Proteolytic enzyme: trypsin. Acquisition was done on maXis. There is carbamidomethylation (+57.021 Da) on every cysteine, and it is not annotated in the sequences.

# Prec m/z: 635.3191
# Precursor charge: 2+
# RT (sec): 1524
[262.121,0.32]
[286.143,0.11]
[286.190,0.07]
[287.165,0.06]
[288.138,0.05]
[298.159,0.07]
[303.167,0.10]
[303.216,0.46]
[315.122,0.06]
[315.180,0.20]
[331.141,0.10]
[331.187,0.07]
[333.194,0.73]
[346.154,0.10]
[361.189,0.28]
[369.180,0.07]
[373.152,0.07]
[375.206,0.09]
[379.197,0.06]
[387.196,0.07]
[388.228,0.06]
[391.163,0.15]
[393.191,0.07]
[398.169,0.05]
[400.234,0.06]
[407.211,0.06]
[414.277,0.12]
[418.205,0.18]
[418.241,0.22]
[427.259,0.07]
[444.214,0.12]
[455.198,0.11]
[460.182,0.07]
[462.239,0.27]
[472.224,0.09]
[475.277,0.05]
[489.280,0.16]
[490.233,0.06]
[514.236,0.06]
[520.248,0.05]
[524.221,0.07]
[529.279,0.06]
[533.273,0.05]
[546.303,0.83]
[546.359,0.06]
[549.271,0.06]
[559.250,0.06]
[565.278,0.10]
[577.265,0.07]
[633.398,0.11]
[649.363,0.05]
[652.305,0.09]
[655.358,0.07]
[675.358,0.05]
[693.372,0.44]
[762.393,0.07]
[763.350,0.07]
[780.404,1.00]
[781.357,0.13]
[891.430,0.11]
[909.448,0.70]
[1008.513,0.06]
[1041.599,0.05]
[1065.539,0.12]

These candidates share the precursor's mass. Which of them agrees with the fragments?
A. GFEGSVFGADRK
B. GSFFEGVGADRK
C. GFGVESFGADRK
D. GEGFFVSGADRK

C
Matches (b and y ions) = 10 for A, 5 for B, 15 for C and 6 for D.

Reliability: very strong
Interpreted peaks: 780.404 [y7+], 546.303 [y5+], 333.194 [a4+], 909.448 [y8+], 303.216 [y2+], 693.372 [y6+], 262.121 [b3+], 361.189 [b4+], 462.239 [a5+], 418.241 [y3+], 489.280 [y4+], 391.163 [internal FGAD], 781.357 [b8+], 1065.539 [y10+], 891.430 [y8-H2O+], 286.143 [internal GVE], 472.224 [b5-H2O+], 762.393 [y7-H2O+], 577.265 [b6+], 763.350 [b8-H2O+], 286.190 [y2-NH3+], 490.233 [b5+], 529.279 [y5-NH3+], 559.250 [b6-H2O+], 549.271 [a6+], 400.234 [y3-H2O+], 1008.513 [y9+], 533.273 [y10++], 675.358 [y6-H2O+]